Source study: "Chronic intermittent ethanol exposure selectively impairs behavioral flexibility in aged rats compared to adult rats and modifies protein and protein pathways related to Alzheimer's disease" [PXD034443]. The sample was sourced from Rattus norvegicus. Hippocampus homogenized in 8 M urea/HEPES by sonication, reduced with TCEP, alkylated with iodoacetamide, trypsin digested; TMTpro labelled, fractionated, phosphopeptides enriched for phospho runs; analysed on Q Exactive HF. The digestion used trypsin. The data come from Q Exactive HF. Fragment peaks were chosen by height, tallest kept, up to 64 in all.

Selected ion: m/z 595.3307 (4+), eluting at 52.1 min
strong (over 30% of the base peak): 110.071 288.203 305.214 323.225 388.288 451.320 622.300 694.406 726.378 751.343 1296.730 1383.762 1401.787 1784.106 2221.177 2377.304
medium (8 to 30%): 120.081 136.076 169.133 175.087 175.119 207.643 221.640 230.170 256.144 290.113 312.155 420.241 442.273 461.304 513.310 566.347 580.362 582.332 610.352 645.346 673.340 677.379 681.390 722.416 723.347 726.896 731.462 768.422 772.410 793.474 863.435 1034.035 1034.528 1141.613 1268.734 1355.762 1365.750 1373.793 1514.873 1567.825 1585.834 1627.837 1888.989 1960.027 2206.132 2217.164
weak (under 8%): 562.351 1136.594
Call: [TMTpro]-DSDELK[TMTpro]SW[Oxidation]VNEK[TMTpro]
Probability: 90%
Calculated mass: 2377.2947 Da
Precursor error: -0.4 ppm
Explained intensity: 41%
Cleavages seen: 10 of 11
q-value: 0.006
Neutral mass: 2377.294 Da
Residues the ladder does not order: S2-D3
Fragment matches:
451.320: y1
580.362: y2
694.406: y3
793.474: y4
1514.873: y7
420.241: b1
622.300: b3
751.343: b4
1296.730: b6
1383.762: b7
1585.834: b8
562.351: y2-H2O
677.379: y3-NH3
1365.750: b7-H2O
1567.825: b8-H2O
723.347: a4
1268.734: a6
1355.762: a7
722.416: K[TMTpro]SW[Oxidation] internal
305.214: tag ion